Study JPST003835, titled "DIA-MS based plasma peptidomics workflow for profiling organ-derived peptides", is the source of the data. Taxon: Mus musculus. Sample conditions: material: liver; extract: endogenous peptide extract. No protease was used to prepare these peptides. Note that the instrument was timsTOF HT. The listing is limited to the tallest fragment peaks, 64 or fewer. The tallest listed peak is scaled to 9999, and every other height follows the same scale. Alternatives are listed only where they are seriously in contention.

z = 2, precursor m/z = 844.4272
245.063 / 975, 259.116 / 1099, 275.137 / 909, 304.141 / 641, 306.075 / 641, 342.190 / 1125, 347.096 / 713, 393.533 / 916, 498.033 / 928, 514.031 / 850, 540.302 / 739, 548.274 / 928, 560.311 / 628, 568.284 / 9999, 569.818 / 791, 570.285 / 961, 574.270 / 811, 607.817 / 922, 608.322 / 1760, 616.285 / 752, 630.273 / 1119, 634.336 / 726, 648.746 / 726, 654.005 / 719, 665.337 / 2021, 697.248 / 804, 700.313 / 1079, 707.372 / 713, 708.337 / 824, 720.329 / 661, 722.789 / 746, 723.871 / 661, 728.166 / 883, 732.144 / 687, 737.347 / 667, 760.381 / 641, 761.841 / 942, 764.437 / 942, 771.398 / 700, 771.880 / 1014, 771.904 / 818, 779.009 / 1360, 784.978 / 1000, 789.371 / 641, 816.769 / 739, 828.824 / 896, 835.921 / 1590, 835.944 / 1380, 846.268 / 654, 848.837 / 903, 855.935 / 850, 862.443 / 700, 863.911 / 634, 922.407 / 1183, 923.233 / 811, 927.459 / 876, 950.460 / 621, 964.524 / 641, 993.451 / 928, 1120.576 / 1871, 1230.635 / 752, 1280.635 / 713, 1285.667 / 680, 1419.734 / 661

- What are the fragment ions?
  275.137 y2 +QQ, 1120.576 y10, 342.190 b3 +NRA, 568.284 b5 +PE, 665.337 b6 +P, 607.817 b11(2+), 1285.667 b12 +A, 707.372 b13(2+) +Q, 771.398 b14(2+) +Q, 634.336 b12-H2O(2+), 835.921 precursor-NH3(2+), 771.904 b14(2+) 13C

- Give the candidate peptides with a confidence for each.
  NRAPEPPPQQVAQQQ - 99%